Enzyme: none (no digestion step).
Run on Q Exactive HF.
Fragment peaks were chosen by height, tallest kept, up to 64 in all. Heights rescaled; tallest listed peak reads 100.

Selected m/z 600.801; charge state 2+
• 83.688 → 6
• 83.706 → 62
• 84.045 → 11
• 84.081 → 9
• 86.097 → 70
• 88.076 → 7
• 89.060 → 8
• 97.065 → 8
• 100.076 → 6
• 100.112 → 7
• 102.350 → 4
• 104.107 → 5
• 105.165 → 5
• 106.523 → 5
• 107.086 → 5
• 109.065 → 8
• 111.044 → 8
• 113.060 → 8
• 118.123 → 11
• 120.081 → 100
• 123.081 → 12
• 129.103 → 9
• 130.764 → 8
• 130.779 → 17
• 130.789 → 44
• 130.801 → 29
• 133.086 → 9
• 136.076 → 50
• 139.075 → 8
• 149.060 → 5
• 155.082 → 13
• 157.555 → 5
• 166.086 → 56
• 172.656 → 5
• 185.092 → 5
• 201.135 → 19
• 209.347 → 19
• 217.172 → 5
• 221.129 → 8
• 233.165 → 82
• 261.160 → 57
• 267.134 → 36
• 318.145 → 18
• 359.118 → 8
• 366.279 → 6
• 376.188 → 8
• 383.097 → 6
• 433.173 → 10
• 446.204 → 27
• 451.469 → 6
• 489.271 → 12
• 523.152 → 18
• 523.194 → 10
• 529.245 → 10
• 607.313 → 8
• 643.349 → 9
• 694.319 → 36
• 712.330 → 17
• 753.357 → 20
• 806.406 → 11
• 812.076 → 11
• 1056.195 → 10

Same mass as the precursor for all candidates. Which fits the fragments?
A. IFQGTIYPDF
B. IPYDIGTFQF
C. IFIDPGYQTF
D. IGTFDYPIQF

C, that is, IFIDPGYQTF. b and y ions that find a matching peak: 2 for A, 1 for B, 7 for C and 1 for D.

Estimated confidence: 0.99
Peak labels: 166.09 [y1], 267.13 [y2], 712.33 [y6], 261.16 [b2], 489.27 [b4], 643.35 [b6], 806.41 [b7], 694.32 [y6-H2O], 233.17 [a2], 155.08 [internal PG], 318.15 [internal PGY], 376.19 [internal FID], 433.17 [internal DPGY], 446.20 [internal PGYQ], 84.05 [Q-NH3 immonium], 86.10 [L/I immonium], 120.08 [F immonium], 136.08 [Y immonium]